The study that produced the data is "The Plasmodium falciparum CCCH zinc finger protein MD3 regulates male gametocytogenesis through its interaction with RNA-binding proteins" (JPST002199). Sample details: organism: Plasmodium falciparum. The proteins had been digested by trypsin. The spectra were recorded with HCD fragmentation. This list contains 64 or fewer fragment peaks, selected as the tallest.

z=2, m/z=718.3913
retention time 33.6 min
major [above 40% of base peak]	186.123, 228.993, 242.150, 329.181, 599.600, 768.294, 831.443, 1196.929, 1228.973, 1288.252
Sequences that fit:
1) LQSYLTENNLLK - strong, 90%
PTMs: none
Chemical formula: C64H106N16O21
Theoretical neutral mass: 1434.7718 Da
Error: -2.6 ppm
Cleavages seen: 3 of 11
Stretches of unproven order: L1-Q2, Y4-L5, T6-K12
What each peak is: {"b2": 242.150, "b3": 329.181, "y7": 831.443}